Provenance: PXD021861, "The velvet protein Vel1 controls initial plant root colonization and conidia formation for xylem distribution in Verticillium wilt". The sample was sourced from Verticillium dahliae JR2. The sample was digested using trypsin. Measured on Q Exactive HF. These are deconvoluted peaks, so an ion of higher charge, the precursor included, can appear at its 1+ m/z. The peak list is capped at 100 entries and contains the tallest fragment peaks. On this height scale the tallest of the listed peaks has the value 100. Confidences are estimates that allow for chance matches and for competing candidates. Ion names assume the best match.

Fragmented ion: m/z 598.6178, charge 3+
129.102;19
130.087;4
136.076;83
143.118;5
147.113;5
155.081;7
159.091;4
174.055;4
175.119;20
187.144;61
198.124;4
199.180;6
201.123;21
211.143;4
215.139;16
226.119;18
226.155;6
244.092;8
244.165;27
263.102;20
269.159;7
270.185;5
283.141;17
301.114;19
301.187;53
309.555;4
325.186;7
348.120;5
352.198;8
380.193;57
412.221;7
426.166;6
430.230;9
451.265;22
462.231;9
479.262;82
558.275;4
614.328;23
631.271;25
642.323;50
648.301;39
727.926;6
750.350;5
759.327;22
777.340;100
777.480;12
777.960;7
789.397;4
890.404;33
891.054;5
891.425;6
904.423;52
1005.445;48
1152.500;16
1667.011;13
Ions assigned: 147.113 = y1 +K, 244.165 = y2 +P, 301.187 = y3 +G, 430.230 = y4 +E, 648.301 = y5 +W[+31.9898], 777.340 = y6 +E, 1005.445 = y8 +DI, 155.081 = b2 +PG, 380.193 = b4 +PQ, 479.262 = b5 +V, 642.323 = b6 +Y, 789.397 = b7 +F, 904.423 = b8 +D, 129.102 = y1-H2O, 130.087 = y1-NH3, 226.155 = y2-H2O, 412.221 = y4-H2O, 631.271 = y5-NH3, 759.327 = y6-H2O, 462.231 = b5-NH3, 352.198 = a4, 451.265 = a5, 614.328 = a6, 198.124 = internal PQ-CO, 226.119 = internal PQ, 263.102 = internal FD, 283.141 = internal GPQ, 325.186 = internal PQV, 348.120 = internal EW[+31.9898], 426.166 = internal YFD, 750.350 = internal PQVYFD, 136.076 = imm(Y), 159.091 = imm(W)
Interpretation: PGPQVYFDIEW[+31.9898]EGPK 90%
PTMs: dioxidation on W11
Chemical formula: C84H116N18O26
Theoretical neutral mass: 1792.8308 Da
Error: +0.4 ppm
Cleavages seen: 12 of 14
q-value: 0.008
Protein: Peptidyl-prolyl cis-trans isomerase (BJF96_g9547, A0A2J8BQY5)
Residues: 2-16
Observed mass: 1792.832 Da